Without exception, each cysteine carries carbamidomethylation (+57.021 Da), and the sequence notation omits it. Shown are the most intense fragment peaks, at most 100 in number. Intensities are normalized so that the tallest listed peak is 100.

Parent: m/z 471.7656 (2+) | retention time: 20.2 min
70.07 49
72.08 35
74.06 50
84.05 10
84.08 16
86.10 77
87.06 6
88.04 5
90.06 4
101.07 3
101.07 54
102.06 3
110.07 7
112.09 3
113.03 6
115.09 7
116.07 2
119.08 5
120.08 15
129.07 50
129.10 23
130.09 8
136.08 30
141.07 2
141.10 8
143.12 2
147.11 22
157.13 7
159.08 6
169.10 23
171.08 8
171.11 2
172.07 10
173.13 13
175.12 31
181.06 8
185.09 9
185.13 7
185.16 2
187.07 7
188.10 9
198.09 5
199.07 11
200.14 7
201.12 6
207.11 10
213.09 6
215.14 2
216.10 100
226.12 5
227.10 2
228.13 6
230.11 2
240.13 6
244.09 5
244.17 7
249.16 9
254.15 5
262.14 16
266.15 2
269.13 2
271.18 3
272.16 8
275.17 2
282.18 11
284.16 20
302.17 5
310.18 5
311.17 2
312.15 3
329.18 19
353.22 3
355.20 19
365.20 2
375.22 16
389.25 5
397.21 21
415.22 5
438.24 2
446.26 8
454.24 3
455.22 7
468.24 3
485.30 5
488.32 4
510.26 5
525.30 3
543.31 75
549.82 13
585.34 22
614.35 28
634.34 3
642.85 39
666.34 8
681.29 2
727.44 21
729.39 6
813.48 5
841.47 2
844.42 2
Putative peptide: TNLAPALDK (prob. 0.99)
Modified residues: none
Elemental formula: C41H71N11O14
Monoisotopic mass: 941.5182 Da
Share of listed intensity explained: 53%
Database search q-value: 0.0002
Taxon: Myxococcus xanthus
Stretches of unproven order: none
Annotation: 147.11 is y1, 262.14 is y2, 375.22 is y3, 446.26 is y4, 543.31 is y5, 272.16 is y5^2, 614.35 is y6, 727.44 is y7, 841.47 is y8, 216.10 is b2, 329.18 is b3, 129.10 is y1-H2O, 130.09 is y1-NH3, 525.30 is y5-H2O, 198.09 is b2-H2O, 199.07 is b2-NH3, 311.17 is b3-H2O, 312.15 is b3-NH3, 74.06 is a1, 188.10 is a2, 141.10 is int AP-CO, 157.13 is int LA-CO, 169.10 is int AP, 185.13 is int LA, 200.14 is int NL-CO, 228.13 is int NL, 240.13 is int APA, 282.18 is int LAP, 353.22 is int LAPA, 397.21 is int PALD, 70.07 is P immonium, 84.08 is K-NH3 immonium, 86.10 is L/I immonium, 87.06 is N immonium, 88.04 is D immonium

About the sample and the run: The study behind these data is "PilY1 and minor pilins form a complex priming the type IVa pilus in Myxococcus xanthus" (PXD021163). The biological source of the sample is Myxococcus xanthus DK 1622. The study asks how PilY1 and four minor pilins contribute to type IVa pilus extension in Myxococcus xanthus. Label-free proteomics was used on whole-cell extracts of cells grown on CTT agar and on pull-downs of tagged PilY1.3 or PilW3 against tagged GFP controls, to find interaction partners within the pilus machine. The sample: strain: DK1622 derivative. The peptides come from proteins digested with trypsin. The data come from Q Exactive.